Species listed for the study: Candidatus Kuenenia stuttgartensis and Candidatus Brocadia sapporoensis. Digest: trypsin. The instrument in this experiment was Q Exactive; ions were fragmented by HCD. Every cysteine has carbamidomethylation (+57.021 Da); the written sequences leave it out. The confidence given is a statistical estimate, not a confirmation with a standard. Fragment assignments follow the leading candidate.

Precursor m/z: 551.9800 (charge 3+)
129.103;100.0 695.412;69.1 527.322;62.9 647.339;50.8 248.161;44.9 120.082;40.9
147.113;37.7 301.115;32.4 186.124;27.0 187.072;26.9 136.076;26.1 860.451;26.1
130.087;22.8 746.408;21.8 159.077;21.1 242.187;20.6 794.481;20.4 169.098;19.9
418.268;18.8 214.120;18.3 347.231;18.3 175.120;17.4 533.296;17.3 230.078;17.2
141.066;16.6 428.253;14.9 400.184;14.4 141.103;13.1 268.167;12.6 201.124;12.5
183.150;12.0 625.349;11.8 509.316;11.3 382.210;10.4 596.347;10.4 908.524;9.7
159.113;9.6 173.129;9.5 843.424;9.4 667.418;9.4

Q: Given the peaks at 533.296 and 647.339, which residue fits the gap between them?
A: It works out to 114.043, which fits asparagine (N) (residue mass 114.043).

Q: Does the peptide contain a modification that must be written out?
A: None to report.

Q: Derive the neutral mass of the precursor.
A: First m/z − 1.00728, then × 3: 1652.918 Da.

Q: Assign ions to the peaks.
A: 147.11 y(1) +K, 248.16 y(2) +T, 347.23 y(3) +V, 418.27 y(4) +A, 533.30 y(5) +D, 647.34 y(6) +N, 746.41 y(7) +V, 860.45 y(8) +N, 187.07 b(2) +GE, 428.25 b(4) +LK, 527.32 b(5) +V, 695.41 b(7) +PA, 794.48 b(8) +V, 908.52 b(9) +N, 129.10 y(1)-H2O, 130.09 y(1)-NH3, 201.12 y(4)-NH3^2+, 843.42 y(8)-NH3, 509.32 b(5)-H2O, 159.08 a(2), 667.42 a(7), 141.10 PA-CO internal, 169.10 PA internal, 186.12 VN-CO internal, 214.12 VN internal, 230.08 ND internal, 242.19 LK internal, 268.17 VPA internal, 301.12 NDA internal, 382.21 PAVN internal, 400.18 VNDA internal

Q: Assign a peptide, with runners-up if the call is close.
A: GELKVPAVNVNDAVTK (confidence 0.99)

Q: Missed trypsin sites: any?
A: The count is 1, after K4.

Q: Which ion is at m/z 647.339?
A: The annotation at m/z 647.339 is y(6), which stands for the last 6 residues (NDAVTK), charge 1+.

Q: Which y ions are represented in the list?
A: y1, y2, y3, y4, y5, y6, y7 and y8.

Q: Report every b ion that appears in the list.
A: b2, b4, b5, b7, b8 and b9.